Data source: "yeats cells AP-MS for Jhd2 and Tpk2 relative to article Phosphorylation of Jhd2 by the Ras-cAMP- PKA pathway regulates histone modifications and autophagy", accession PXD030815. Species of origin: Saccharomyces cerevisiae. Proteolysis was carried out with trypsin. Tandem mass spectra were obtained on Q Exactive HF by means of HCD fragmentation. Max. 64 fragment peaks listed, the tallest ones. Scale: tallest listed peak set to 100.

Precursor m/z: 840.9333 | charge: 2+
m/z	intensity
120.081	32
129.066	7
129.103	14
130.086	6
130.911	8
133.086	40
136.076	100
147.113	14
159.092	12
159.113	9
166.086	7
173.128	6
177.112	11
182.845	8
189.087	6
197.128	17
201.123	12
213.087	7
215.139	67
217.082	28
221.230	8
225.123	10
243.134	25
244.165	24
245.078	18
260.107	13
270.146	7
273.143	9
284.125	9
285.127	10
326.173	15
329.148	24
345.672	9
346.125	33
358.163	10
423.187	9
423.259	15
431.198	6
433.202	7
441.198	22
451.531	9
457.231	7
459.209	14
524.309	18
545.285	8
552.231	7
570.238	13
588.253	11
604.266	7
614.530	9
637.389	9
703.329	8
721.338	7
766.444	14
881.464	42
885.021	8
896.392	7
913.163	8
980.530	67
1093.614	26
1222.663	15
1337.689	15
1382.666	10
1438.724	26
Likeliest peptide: EITDEIVDELTYLK (0.99)
Formula: C75H121N15O28 | Precursor mass error: +0.9 ppm | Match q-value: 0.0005 | Protein's organism: Saccharomyces cerevisiae | Order not fixed by the main ion series: E1-I2, Y12-L13
Peaks accounted for: 147.113 [y1], 423.259 [y3], 524.309 [y4], 637.389 [y5], 766.444 [y6], 881.464 [y7], 980.530 [y8], 1093.614 [y9], 1222.663 [y10], 1337.689 [y11], 1438.724 [y12], 243.134 [b2], 459.209 [b4], 588.253 [b5], 129.103 [y1-H2O], 130.086 [y1-NH3], 225.123 [b2-H2O], 326.173 [b3-H2O], 441.198 [b4-H2O], 570.238 [b5-H2O], 215.139 [a2], 189.087 [internal TD-CO], 217.082 [internal TD], 245.078 [internal DE], 346.125 [internal TDE], 358.163 [internal DEI], 457.231 [internal DEIV], 136.076 [imm Y]